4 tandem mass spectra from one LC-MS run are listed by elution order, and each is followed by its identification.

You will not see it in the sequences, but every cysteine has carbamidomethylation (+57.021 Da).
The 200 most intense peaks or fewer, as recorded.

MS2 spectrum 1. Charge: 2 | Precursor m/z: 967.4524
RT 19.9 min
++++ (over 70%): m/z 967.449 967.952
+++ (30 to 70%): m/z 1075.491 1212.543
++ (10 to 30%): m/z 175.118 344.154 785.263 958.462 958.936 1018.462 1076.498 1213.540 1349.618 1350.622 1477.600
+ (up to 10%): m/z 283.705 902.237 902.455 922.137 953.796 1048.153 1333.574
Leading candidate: SQQLQHHGSQYEAQHR
How sure: strong, 90%
Mods: none
Elemental formula: C80H120N30O27
Bonds covered: 6 of 15
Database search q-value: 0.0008
Taxon: Homo sapiens
Neutral mass: 1932.890 Da
Marked peaks:
967.449 → p++
967.952 → p++ 13C
1075.491 → y9+
1212.543 → y10+
958.936 → p-NH3++
1349.618 → y11+
175.118 → y1+
1076.498 → y9+ 13C
1018.462 → y8+
1213.540 → y10+ 13C
958.462 → p-H2O++
1350.622 → y11+ 13C
344.154 → b3+

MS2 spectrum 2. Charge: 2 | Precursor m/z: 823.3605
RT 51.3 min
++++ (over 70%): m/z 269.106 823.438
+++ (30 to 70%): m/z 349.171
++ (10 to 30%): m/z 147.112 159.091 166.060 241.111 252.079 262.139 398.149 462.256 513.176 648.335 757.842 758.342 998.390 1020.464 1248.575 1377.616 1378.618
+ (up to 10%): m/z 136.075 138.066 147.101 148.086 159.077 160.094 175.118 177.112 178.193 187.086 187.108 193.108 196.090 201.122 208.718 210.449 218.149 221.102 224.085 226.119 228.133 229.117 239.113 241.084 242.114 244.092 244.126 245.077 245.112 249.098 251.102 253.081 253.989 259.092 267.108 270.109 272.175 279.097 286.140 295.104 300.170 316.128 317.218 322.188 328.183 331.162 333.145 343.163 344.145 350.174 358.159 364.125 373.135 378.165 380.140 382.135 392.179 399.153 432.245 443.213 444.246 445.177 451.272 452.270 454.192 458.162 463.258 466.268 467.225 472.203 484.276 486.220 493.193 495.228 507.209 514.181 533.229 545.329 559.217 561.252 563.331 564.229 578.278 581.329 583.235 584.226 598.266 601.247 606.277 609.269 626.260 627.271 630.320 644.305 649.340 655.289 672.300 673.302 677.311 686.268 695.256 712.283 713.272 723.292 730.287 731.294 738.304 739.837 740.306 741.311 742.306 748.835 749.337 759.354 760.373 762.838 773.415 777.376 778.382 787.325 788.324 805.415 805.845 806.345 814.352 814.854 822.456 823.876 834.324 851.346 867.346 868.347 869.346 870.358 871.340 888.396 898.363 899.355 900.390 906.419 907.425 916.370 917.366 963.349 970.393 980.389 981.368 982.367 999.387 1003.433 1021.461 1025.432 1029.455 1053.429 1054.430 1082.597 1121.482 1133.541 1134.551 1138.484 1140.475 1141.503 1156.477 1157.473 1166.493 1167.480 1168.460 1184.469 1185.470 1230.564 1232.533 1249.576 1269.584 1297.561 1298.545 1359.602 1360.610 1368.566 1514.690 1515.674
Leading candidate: MHEDINEEWISDK
How sure: very strong, 99%
Mods: none
Elemental formula: C70H104N18O26S
Bonds covered: 12 of 12
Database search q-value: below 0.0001
Taxon: Homo sapiens
Neutral mass: 1644.706 Da
Marked peaks:
269.106 → b2+
349.171 → y3+
1377.616 → y11+
398.149 → b3+
1378.618 → y11+ 13C
998.390 → b8+
1248.575 → y10+
513.176 → b4+
757.842 → y12++
241.111 → a2+
648.335 → y5+
462.256 → y4+
159.091 → W immonium
758.342 → y12++ 13C
1020.464 → y8+
147.112 → y1+
262.139 → y2+
1249.576 → y10+ 13C
1184.469 → b9+
626.260 → b5+
1133.541 → y9+
373.135 → internal-NEE
267.108 → internal-HE
777.376 → y6+
382.135 → internal-HED
999.387 → b8+ 13C
270.109 → b2+ 13C
869.346 → b7+
1359.602 → y11-H2O+
1021.461 → y8+ 13C
1185.470 → b9+ 13C
649.340 → y5+ 13C
1360.610 → y11-H2O+ 13C
906.419 → y7+
350.174 → y3+ 13C
740.306 → b6+
559.217 → internal-NEEW
598.266 → a5+
244.092 → internal-NE
272.175 → internal-WI-CO
380.140 → b3-H2O+
1297.561 → b10+
1134.551 → y9+ 13C
1156.477 → a9+
239.113 → internal-HE-CO
399.153 → b3+ 13C
463.258 → y4+ 13C
472.203 → internal-EDIN
364.125 → internal-HED-H2O
814.854 → p-NH3++
331.162 → y3-H2O+
514.181 → b4+ 13C
249.098 → internal-HE-H2O
981.368 → b8-NH3+
244.126 → y2-H2O+
748.835 → y12-H2O++
300.170 → internal-WI
814.352 → p-H2O++
778.382 → y6+ 13C
316.128 → internal-EW
907.425 → y7+ 13C
970.393 → a8+
486.220 → internal-INEE
201.122 → internal-IS
741.311 → b6+ 13C
749.337 → y12-H2O++ 13C
584.226 → b9-NH3++
1003.433 → y8-NH3+
259.092 → internal-EE
982.367 → b8-NH3+ 13C
444.246 → y4-H2O+
229.117 → internal-DI
1157.473 → a9+ 13C
1230.564 → y10-H2O+
630.320 → y5-H2O+
245.077 → internal-ED
241.084 → internal-EE-H2O
228.133 → internal-IN
160.094 → W immonium 13C
242.114 → a2+ 13C
245.112 → y2-NH3+
358.159 → internal-EDI
343.163 → internal-DIN

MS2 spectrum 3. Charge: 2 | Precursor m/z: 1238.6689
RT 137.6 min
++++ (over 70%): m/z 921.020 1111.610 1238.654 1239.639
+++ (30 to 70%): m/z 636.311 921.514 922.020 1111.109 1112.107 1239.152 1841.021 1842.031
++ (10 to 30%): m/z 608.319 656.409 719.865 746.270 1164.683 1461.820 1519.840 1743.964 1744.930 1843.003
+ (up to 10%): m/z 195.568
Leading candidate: APSPPWPPQGPLSPGPGSLPLSIAR
How sure: strong, 90%
Mods: none
Elemental formula: C115H178N30O31
Bonds covered: 6 of 24
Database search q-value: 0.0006
Taxon: Homo sapiens
Neutral mass: 2475.323 Da
Marked peaks:
1111.610 → y22++ 13C
921.020 → y19++
921.514 → y19++ 13C
1112.107 → y22++ 13C2
1841.021 → y19+
1111.109 → y22++
1842.031 → y19+ 13C
922.020 → y19++ 13C2
636.311 → b6+
1164.683 → y12+
1743.964 → y18+
608.319 → a6+
1461.820 → y15+
656.409 → y6+

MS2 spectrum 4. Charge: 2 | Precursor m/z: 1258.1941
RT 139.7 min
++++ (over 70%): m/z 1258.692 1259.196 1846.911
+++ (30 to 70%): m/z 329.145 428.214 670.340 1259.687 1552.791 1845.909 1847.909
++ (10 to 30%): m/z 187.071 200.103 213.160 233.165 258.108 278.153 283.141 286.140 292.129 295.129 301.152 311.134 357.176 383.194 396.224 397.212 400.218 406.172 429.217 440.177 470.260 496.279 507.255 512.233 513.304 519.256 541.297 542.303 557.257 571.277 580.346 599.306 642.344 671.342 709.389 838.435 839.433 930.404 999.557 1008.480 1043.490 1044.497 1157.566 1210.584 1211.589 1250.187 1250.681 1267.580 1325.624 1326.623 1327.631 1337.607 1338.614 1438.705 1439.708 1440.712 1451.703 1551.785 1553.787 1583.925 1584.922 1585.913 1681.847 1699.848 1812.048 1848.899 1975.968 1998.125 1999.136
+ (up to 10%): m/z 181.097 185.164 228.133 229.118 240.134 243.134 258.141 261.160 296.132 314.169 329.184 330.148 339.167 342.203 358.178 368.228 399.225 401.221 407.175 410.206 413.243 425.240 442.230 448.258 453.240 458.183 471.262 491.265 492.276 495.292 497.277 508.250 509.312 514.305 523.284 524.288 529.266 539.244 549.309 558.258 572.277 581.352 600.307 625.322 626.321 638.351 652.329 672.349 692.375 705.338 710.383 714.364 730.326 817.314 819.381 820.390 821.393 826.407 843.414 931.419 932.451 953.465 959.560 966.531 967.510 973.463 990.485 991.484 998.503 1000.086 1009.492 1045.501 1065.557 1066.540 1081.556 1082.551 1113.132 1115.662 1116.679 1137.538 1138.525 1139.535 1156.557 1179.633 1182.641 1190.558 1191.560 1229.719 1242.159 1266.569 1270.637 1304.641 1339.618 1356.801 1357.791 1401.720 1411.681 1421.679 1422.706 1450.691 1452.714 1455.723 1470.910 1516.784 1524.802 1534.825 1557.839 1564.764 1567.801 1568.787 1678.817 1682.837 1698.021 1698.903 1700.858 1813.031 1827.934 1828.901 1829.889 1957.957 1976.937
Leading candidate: YQNIWNINLQLRPSLITGIMK
How sure: strong, 90%
Mods: none
Elemental formula: C115H187N31O30S
Bonds covered: 12 of 20
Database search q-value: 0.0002
Taxon: Homo sapiens
Neutral mass: 2514.374 Da
Marked peaks:
406.172 → b3+
292.129 → b2+
519.256 → b4+
1583.925 → y14+
278.153 → y2+
549.309 → y5+
1356.801 → y12+
448.258 → y4+
959.560 → y9+
407.175 → b3+ 13C
1115.662 → y10+
819.381 → b6+
705.338 → b5+
Probable co-eluting peptide: AAGEVLEPANLLAEEKDEDLLFE (2+), giving b3+ 200.103, y2+ 295.129, b4+ 329.145, b5+ 428.214, b6+ 541.297, b7+ 670.340, b9+ 838.435, b11+ 1065.557, y9+ 1137.538, y10+ 1266.569, y11+ 1337.607, y12+ 1450.691, y16+ 1845.909

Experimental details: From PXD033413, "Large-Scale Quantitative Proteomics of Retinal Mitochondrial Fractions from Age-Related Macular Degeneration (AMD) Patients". The origin of the sample is Homo sapiens. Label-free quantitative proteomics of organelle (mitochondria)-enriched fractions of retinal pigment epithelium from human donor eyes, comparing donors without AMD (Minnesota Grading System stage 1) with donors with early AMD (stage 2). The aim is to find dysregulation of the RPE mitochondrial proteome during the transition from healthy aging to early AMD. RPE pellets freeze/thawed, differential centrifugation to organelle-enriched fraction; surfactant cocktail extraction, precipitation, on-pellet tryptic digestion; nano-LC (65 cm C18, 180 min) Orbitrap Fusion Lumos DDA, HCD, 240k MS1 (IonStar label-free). The sample: material: retinal pigment epithelium, organelle-enriched fraction; clinical group: no AMD (Minnesota Grading System stage 1). Cleavage enzyme: trypsin. Measurements were performed with Orbitrap Fusion Lumos as the instrument.